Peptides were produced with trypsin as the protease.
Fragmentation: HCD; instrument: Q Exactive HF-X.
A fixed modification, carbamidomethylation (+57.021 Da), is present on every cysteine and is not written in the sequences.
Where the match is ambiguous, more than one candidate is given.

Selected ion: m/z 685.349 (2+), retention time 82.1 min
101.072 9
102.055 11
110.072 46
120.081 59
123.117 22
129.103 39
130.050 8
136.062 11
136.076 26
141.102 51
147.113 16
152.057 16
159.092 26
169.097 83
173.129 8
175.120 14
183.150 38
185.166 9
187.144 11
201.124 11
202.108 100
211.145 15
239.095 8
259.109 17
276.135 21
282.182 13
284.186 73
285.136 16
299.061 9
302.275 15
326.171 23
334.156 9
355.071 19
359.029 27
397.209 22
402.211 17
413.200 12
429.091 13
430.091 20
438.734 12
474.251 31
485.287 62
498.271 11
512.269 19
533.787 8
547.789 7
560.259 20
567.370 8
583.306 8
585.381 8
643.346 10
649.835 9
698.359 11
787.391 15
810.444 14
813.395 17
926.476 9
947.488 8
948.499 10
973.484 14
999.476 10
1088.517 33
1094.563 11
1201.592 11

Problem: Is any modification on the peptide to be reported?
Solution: No.

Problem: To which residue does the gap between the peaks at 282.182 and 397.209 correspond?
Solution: The peaks are 115.027 apart, matching aspartate (D) with residue mass 115.027.

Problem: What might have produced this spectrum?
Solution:
1. APIDSVVQHFWA (prob. 0.99)

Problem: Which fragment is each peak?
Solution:
- immonium Q, 101.072
- immonium H, 110.072
- immonium F, 120.081
- a2, 141.102
- immonium W, 159.092
- b2, 169.097
- y2, 276.135
- b3, 282.182
- int PID, 326.171
- b4, 397.209
- int PIDS, 413.200
- b9^2+, 474.251
- int PIDSV, 512.269
- b10^2+, 547.789
- y4, 560.259
- b6, 583.306
- y11^2+, 649.835
- y6, 787.391
- b8, 810.444
- b9, 947.488
- b9 isotope, 948.499
- y8, 973.484
- y9, 1088.517
- b10, 1094.563
- y10, 1201.592

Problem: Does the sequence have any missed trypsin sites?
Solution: None.

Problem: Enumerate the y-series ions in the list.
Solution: y2, y4, y6, y8, y9, y10 and y11.